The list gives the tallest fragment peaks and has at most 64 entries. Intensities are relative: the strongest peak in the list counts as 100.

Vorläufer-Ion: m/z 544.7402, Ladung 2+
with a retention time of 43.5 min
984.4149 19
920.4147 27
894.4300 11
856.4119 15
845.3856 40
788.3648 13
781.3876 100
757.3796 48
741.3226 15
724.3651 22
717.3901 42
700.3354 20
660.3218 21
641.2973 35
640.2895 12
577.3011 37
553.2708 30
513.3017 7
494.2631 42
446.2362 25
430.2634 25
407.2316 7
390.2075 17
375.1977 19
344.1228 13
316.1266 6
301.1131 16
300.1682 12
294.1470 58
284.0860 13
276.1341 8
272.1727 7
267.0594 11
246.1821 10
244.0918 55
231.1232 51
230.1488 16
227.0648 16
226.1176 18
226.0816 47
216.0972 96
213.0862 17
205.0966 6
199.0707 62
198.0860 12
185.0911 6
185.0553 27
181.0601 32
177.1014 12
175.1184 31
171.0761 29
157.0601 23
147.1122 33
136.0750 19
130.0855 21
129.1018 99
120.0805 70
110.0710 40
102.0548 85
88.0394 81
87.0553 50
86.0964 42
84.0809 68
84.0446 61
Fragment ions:
m/z 147.1122: y(1)
m/z 294.1470: y(2)
m/z 407.2316: y(3)
m/z 494.2631: y(4)
m/z 641.2973: y(5)
m/z 788.3648: y(6)
m/z 845.3856: y(7)
m/z 244.0918: b(2)
m/z 301.1131: b(3)
m/z 129.1018: y(1)-H2O
m/z 130.0855: y(1)-NH3
m/z 230.1488: y(2)-CH4SO
m/z 276.1341: y(2)-H2O
m/z 390.2075: y(3)-NH3
m/z 430.2634: y(4)-CH4SO
m/z 577.3011: y(5)-CH4SO
m/z 724.3651: y(6)-CH4SO
m/z 781.3876: y(7)-CH4SO
m/z 226.0816: b(2)-H2O
m/z 227.0648: b(2)-NH3
m/z 284.0860: b(3)-NH3
m/z 87.0553: a(1)
m/z 216.0972: a(2)
m/z 84.0446: immonium E-H2O
m/z 84.0809: immonium K-NH3
m/z 86.0964: immonium L/I
m/z 102.0548: immonium E
m/z 120.0805: immonium F
Best candidate: NEGFM(+15.99)SLM(+15.99)K
Confidence in the match: almost certain, 99%
Mods: oxidation on M5 and oxidation on M8 | Formula: C45H73N11O16S2 | Precursor error: -1.8 ppm | Backbone bonds with an ion: 7 of 8 | Source protein: ADP/ATP translocase (MEDL_43957, A0A8S3TBB4) | Measured neutral mass: 1087.466 Da

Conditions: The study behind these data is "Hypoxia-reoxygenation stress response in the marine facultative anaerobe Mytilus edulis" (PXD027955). The sample originates from Mytilus edulis. Sample details: material: digestive gland mitochondria; extract: phosphoprotein enrichment; treatment: hypoxia-reoxygenation (10 min anoxia, 15 min reoxygenation). Proteins were proteolysed with trypsin. Acquisition instrument: Q Exactive.